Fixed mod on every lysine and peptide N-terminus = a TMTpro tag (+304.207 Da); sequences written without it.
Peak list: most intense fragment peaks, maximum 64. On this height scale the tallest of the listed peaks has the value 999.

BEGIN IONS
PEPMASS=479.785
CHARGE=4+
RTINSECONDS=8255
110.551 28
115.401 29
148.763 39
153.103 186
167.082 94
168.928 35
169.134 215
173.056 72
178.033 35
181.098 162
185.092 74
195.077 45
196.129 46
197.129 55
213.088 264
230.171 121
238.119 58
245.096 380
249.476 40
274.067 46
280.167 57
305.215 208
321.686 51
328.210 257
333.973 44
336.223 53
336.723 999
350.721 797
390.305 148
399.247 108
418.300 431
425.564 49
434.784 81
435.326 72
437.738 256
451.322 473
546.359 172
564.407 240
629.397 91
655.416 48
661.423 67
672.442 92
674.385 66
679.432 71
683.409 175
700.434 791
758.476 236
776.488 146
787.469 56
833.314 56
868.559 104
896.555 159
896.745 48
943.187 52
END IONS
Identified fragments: 451.322 (y1), 564.407 (y2), 679.432 (y3), 776.488 (y4), 418.300 (b1), 546.359 (b2), 629.397 (b3), 700.434 (b4), 896.555 (b6), 661.423 (y3-H2O), 758.476 (y4-H2O), 683.409 (b4-NH3), 390.305 (a1), 672.442 (a4), 868.559 (a6), 305.215 (intact tag)
Best candidate: LQT[-18.0106]APVPM[+15.9949]PDLK - 0.90
PTMs: dehydration on T3 and oxidation on M8
Monoisotopic mass: 1915.1098 Da
Matched intensity: 41%
Backbone bonds with an ion: 9 of 11
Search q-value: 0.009
Protein's organism: Mus musculus
Order taken from the database: P5-V6, P7-M8

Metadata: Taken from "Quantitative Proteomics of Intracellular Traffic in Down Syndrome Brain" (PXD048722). Origin (species): Mus musculus. Cleaved with trypsin. Instrument | Orbitrap Fusion.